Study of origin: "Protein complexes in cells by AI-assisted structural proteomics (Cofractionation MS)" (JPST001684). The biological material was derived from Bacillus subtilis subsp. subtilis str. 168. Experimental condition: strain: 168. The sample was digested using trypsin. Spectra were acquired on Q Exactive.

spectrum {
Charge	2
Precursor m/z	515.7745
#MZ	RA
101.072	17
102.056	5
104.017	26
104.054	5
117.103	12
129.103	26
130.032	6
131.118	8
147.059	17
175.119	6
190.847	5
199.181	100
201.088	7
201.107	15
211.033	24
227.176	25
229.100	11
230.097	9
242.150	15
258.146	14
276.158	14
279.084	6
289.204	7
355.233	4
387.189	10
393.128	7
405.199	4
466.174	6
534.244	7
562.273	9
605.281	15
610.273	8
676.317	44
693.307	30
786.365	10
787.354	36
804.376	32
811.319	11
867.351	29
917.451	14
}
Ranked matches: {"ILQAAEEEK": "99%"}
Formula: C44H75N11O17
Calculated mass: 1029.5342 Da
Error: +0.2 ppm
Share of listed intensity explained: 61%
Backbone bonds with an ion: 7 of 8
Measured neutral mass: 1029.534 Da
Peptide ends: one end was not made by the enzyme
Assigned peaks:
  101.072 Q immonium
  102.056 E immonium
  129.103 y1-H2O+
  199.181 a2+
  201.088 internal AE
  227.176 b2+
  242.150 internal LQ
  258.146 y2-H2O+
  276.158 y2+
  355.233 b3+
  387.189 y3-H2O+
  405.199 y3+
  534.244 y4+
  605.281 y5+
  676.317 y6+
  786.365 y7-H2O+
  787.354 y7-NH3+
  804.376 y7+
  917.451 y8+